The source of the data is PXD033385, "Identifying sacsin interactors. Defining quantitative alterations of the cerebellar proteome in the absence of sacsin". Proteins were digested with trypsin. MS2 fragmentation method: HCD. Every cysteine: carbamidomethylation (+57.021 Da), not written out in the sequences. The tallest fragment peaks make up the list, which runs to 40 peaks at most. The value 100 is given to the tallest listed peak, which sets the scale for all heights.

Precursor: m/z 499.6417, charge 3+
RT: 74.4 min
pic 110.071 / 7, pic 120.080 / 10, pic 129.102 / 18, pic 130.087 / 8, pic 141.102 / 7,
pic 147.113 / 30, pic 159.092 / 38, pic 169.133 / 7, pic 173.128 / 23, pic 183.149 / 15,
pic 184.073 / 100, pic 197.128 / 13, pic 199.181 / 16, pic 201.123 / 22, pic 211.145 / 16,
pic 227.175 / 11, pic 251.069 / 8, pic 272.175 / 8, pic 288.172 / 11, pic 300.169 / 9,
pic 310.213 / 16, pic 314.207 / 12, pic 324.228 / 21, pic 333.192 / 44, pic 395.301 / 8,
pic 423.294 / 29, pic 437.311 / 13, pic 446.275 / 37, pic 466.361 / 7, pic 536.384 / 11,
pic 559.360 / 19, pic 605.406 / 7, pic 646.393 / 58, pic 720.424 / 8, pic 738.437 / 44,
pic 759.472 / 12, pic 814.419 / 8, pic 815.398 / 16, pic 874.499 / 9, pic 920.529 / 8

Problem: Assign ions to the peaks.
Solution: 147.113 = y1; 333.192 = y2; 446.275 = y3; 559.360 = y4; 646.393 = y5; 759.472 = y6; 874.499 = y7; 197.128 = b2; 310.213 = b3; 423.294 = b4; 536.384 = b5; 738.437 = b7; 129.102 = y1-H2O; 130.087 = y1-NH3; 605.406 = b6-H2O; 720.424 = b7-H2O; 169.133 = a2; 395.301 = a4; 173.128 = int(LS-CO); 183.149 = int(PL-CO); 199.181 = int(LL-CO); 201.123 = int(LS); 211.145 = int(PL); 227.175 = int(LL); 272.175 = int(LW-CO); 300.169 = int(LW); 314.207 = int(LLS); 324.228 = int(PLL); 437.311 = int(PLLL); 159.092 = immonium W

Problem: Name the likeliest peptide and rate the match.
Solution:
- VPLLLSDLSLLWK (99%)